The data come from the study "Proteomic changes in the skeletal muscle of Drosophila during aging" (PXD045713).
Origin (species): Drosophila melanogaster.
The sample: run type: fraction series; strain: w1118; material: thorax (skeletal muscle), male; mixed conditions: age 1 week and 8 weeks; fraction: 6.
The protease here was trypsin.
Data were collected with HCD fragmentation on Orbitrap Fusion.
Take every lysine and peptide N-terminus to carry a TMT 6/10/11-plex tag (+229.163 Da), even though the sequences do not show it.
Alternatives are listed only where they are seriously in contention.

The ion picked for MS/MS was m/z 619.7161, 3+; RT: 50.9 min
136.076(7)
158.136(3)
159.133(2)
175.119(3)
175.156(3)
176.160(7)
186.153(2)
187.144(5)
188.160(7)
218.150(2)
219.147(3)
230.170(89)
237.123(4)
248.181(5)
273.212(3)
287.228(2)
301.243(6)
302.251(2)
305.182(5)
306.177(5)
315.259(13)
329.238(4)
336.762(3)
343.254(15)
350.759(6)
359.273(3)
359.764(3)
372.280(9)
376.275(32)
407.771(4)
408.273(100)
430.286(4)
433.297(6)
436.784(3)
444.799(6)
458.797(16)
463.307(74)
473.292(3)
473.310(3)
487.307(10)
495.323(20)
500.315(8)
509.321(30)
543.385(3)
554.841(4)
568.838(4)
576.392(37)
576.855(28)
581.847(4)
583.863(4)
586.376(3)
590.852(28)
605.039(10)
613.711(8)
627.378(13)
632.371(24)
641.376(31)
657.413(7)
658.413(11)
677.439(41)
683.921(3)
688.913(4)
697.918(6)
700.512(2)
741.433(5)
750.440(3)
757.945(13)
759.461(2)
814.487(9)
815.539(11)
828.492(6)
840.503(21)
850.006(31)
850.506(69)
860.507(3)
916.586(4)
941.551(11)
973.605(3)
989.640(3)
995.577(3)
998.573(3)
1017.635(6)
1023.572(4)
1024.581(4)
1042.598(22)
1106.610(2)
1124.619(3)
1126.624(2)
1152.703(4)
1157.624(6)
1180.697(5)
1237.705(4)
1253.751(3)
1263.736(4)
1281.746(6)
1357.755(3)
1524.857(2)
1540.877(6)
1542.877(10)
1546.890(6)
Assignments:
ion	m/z
y1	376.275
y2	463.307
y3	576.392
y4	677.439
y5	840.503
y6	941.551
y7	1042.598
y8	1157.624
y9++	757.945
b1	343.254
b2	700.512
b2++	350.759
b3	815.539
b3++	408.273
b4	916.586
b4++	458.797
b5	1017.635
b5++	509.321
b6	1180.697
b6++	590.852
b7	1281.746
b7++	641.376
b8++	697.918
b9++	741.433
y7-H2O	1024.581
b5-H2O++	500.315
b6-H2O++	581.847
b7-H2O	1263.736
b7-H2O++	632.371
b8-H2O++	688.913
a1	315.259
a5	989.640
a6	1152.703
a7	1253.751
parent-H2O+++	613.711
internal-KD	473.292
Y immonium	136.076
tag ion	230.170
Top candidate: IKDTTYTISK
Confidence: 99%
Calculated mass: 1856.1228 Da; Error: +2.0 ppm; Explained intensity: 63%; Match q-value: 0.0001; Source protein: Titin (sls, Q9I7U4); Protein positions: 17424-17433; Species: Drosophila melanogaster; Precursor neutral mass: 1856.126 Da